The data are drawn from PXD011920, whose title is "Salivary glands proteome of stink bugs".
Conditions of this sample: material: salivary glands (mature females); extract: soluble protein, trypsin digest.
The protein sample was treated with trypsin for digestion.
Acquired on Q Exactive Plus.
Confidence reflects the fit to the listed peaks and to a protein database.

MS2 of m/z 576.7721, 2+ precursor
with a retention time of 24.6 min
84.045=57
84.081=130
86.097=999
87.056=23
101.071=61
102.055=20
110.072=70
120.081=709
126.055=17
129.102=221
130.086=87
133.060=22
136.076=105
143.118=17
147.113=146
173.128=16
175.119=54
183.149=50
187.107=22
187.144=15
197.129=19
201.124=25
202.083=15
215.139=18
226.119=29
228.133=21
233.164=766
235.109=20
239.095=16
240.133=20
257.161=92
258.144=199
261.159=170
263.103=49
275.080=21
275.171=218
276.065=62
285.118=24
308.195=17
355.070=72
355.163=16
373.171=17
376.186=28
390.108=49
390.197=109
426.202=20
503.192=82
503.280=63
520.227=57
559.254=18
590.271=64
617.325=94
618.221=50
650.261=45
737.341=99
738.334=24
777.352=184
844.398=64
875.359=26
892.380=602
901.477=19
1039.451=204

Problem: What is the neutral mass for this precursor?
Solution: From (m/z − 1.00728) × 2 we get 1151.530 Da.

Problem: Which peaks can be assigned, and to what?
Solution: 147.113 (y1) | 275.171 (y2) | 390.197 (y3) | 503.280 (y4) | 617.325 (y5) | 777.352 (y6) | 892.380 (y7) | 1039.451 (y8) | 520.227 (y8^2+) | 261.159 (b2) | 376.186 (b3) | 650.261 (b5) | 129.102 (y1-H2O) | 130.086 (y1-NH3) | 257.161 (y2-H2O) | 258.144 (y2-NH3) | 373.171 (y3-NH3) | 875.359 (y7-NH3) | 233.164 (a2) | 228.133 (internal-NL) | 235.109 (internal-FD-CO) | 263.103 (internal-FD) | 275.080 (internal-C(cam)N) | 276.065 (internal-DC(cam)) | 390.108 (internal-DC(cam)N) | 503.192 (internal-DC(cam)NL) | 84.045 (Q-NH3 immonium) | 84.081 (K-NH3 immonium) | 86.097 (L/I immonium) | 87.056 (N immonium) | 101.071 (Q immonium) | 120.081 (F immonium)

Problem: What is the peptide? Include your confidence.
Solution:
1) LFDC(cam)NLDQK (prob. 0.99)

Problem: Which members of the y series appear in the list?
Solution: y1, y2, y3, y4, y5, y6, y7 and y8.

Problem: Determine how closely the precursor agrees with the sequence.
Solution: Error in ppm: +1.3 (calculated m/z 576.7713).

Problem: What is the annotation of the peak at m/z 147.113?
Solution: That's y1 at m/z 147.113, in other words the last residue (K), charge 1+.